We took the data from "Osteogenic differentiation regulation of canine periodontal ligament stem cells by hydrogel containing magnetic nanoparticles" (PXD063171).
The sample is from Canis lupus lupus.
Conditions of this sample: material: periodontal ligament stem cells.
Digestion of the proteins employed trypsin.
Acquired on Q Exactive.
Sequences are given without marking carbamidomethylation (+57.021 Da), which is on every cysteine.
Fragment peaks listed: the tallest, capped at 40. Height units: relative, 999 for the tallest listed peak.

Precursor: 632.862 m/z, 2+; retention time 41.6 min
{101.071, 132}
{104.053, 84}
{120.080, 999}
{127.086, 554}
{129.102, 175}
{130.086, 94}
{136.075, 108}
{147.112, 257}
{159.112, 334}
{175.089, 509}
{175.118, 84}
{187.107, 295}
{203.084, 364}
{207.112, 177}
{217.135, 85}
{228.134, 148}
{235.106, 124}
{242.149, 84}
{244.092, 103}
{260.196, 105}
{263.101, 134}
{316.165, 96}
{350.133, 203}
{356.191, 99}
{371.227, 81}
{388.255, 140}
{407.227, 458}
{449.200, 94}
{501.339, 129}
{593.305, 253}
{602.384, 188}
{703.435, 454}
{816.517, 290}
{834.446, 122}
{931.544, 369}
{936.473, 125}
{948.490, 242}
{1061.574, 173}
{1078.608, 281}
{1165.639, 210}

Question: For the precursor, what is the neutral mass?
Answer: 1263.709 Da, from (m/z − 1.00728) × 2.

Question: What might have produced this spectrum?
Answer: VSFDLTTIQIK - 99%

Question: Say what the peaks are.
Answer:
Imm-Q: 101.071
Imm-F: 120.080
y1-H2O: 129.102
y1-NH3: 130.086
y1: 147.112
a2: 159.112
b2: 187.107
SF-CO internal: 207.112
SF internal: 235.106
IQ internal: 242.149
y2: 260.196
FD internal: 263.101
b3-H2O: 316.165
SFD internal: 350.133
y3-NH3: 371.227
y3: 388.255
b4: 449.200
y4: 501.339
y5: 602.384
y6: 703.435
y7: 816.517
y8: 931.544
y9-NH3: 1061.574
y9: 1078.608
y10: 1165.639
Likely co-fragmented peptide: AMLNLQWPYK (2+, m/z 632.33): b2 203.084, y3 407.227, y4 593.305, y6 834.446, y7 948.490